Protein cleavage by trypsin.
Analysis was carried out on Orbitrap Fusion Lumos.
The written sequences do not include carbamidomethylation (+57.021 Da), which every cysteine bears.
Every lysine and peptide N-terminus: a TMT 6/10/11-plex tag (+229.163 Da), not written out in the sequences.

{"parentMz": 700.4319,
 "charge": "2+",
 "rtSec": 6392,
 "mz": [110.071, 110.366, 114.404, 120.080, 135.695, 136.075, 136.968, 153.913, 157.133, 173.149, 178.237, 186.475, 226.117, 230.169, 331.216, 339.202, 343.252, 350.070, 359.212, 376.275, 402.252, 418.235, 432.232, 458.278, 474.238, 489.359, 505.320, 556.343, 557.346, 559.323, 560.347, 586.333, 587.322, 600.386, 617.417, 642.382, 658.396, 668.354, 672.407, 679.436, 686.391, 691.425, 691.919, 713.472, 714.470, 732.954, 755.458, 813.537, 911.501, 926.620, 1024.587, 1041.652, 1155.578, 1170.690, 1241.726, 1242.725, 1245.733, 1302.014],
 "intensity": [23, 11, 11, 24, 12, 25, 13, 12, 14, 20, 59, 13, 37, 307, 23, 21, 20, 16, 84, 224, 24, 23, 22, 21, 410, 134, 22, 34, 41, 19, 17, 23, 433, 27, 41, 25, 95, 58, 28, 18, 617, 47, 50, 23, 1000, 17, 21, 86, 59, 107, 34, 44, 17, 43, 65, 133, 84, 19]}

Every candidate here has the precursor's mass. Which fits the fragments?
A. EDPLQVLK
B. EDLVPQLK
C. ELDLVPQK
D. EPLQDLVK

B: EDLVPQLK.

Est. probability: 0.99
Fragment annotation:
376.275 → y1
489.359 → y2
617.417 → y3
714.470 → y4
813.537 → y5
926.620 → y6
1041.652 → y7
359.212 → b1
474.238 → b2
587.322 → b3
686.391 → b4
911.501 → b6
1024.587 → b7
600.386 → y3-17
331.216 → a1
559.323 → a3
658.396 → a4
691.425 → p-18^2
691.919 → p-17^2
226.117 → internal PQ
339.202 → internal PQL
230.169 → cleaved tag